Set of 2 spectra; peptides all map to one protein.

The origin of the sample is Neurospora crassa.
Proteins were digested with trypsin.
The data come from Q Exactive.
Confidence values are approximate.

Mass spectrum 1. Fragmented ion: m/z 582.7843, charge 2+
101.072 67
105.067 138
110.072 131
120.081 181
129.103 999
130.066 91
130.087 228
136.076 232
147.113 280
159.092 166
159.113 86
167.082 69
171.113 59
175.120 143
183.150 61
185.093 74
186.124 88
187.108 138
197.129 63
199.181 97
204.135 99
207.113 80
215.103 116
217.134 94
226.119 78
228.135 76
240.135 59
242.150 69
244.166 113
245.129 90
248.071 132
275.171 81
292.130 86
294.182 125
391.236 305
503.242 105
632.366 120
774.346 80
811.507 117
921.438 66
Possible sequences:
* KDQESWPFK [fairly confident, 90%]
Annotated peaks: y1+ (147.113) | y2+ (294.182) | y3+ (391.236) | y7+ (921.438) | b6+ (774.346) | y1-H2O+ (129.103) | y1-NH3+ (130.087) | b2-H2O+ (226.119) | imm. Q (101.072) | imm. F (120.081) | imm. W (159.092)

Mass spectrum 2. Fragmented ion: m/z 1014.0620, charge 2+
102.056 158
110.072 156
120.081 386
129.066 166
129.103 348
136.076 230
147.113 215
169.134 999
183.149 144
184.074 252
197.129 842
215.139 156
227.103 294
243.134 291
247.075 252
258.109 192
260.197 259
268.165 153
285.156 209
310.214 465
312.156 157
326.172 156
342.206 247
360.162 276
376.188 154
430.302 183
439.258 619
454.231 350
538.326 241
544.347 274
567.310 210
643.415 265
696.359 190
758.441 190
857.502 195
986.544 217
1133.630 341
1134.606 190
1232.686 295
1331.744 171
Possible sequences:
* AGEPVLEVVFEVDVNGILK [confident, 99%]
Annotated peaks: y1+ (147.113) | y2+ (260.197) | y4+ (430.302) | y5+ (544.347) | y6+ (643.415) | y7+ (758.441) | y8+ (857.502) | y9+ (986.544) | y10+ (1133.630) | y11+ (1232.686) | y12+ (1331.744) | b2+ (129.066) | b3+ (258.109) | b5+ (454.231) | b6+ (567.310) | b7+ (696.359) | y1-H2O+ (129.103) | internal-NGI (285.156) | internal-PVL (310.214) | internal-EPV (326.172) | internal-VFE (376.188) | internal-EPVL (439.258) | internal-PVLEV (538.326) | imm. E (102.056) | imm. F (120.081)

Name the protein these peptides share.
non-chaperonin molecular chaperone ATPase (hsp70-2, Q7RW06).

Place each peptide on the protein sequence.
KDQESWPFK (88-96), AGEPVLEVVFEVDVNGILK (445-463).

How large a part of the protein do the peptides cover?
5%, that is 28 of 585 residues.